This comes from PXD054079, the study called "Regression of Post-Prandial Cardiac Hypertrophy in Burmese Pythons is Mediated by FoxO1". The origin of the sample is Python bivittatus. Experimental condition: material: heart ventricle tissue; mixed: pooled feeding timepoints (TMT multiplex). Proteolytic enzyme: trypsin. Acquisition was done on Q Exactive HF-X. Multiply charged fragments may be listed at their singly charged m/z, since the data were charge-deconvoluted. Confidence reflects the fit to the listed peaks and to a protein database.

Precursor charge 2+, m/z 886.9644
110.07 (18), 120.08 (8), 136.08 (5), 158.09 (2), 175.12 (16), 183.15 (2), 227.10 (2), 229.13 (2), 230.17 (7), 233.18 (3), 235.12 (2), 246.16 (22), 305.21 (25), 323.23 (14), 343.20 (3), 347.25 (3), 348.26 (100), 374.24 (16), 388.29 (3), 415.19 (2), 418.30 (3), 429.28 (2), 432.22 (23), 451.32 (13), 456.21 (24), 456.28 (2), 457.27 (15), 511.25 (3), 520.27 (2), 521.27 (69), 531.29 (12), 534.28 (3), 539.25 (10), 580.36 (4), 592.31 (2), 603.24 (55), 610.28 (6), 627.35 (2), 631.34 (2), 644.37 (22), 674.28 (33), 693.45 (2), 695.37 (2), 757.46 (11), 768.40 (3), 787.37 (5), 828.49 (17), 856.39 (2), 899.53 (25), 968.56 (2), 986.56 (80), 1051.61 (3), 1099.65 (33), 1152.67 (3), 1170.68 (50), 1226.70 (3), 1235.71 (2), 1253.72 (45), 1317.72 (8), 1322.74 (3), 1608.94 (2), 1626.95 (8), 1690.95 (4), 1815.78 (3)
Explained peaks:
175.12,y1 +R
246.16,y2 +A
432.22,y4 +GE
531.29,y5 +V
644.37,y6 +L
757.46,y7 +I
828.49,y8 +A
899.53,y9 +A
986.56,y10 +S
1099.65,y11 +L
1170.68,y12 +A
1317.72,y13 +M(ox)
456.21,b1 +(tmtpro)-C(triox)
603.24,b2 +M(ox)
674.28,b3 +A
787.37,b4 +L
158.09,y1-NH3
229.13,y2-NH3
415.19,y4-NH3
627.35,y6-NH3
968.56,y10-H2O
1152.67,y12-H2O
1253.72,y13-CH4SO
539.25,b2-CH4SO
610.28,b3-CH4SO
856.39,b5-H2O
343.20,int(ALSA)
305.21,intact tag
Likeliest peptide: (tmtpro)-C(triox)M(ox)ALSAAILVGEAR (0.90)
Monoisotopic mass: 1771.9133 Da | Protein: Methylmalonate-semialdehyde/malonate-semialdehyde dehydrogenase [acylating], mitochondrial (ALDH6A1, A0A9F3VZN7) | Residues whose order the peaks leave open: G11-E12